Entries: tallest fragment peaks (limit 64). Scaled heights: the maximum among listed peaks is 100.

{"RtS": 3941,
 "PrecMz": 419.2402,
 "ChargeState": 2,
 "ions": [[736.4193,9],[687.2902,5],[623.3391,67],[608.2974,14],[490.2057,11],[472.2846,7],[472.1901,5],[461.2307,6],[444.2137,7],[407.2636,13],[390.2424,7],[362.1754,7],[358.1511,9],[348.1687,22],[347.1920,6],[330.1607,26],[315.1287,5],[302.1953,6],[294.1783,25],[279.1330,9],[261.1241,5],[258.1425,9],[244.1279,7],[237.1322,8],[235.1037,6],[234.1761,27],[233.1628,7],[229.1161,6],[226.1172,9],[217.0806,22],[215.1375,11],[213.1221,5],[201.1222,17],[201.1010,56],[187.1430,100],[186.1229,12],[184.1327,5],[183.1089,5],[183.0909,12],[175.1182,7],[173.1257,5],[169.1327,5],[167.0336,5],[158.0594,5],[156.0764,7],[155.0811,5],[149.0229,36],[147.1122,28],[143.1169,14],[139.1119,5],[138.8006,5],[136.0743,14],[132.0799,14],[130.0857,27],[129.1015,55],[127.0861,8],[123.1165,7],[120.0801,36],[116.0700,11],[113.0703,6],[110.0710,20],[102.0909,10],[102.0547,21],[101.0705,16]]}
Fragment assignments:
| m/z | ion |
|---|---|
| 147.1122 | y1 |
| 294.1783 | y2 |
| 407.2636 | y3 |
| 623.3391 | y5 |
| 736.4193 | y6 |
| 215.1375 | b2 |
| 129.1015 | y1-H2O |
| 130.0857 | y1-NH3 |
| 187.1430 | a2 |
| 102.0547 | imm E |
| 120.0801 | imm F |
Suggested sequence: TLSELFK
Confidence in the match: firm, 98%
Mods: none
Elemental formula: C39H64N8O12
Theoretical neutral mass: 836.4644 Da
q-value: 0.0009
Protein: Molecular chaperone HtpG (htpG, A0ABX6J558)
Protein positions: 571-577
Species: Blautia producta

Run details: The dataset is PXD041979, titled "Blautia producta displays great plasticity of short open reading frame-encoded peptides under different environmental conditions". Taxon: Blautia producta ATCC 27340 = DSM 2950. Sample conditions: strain: DSM 2950; genome: CP039126; material: cells; time: exponential phase; medium: YCFA; extract: low-molecular-weight fraction, basic depletion (ACN/TEAB). The digest was prepared with trypsin. Precursor fragmentation: HCD.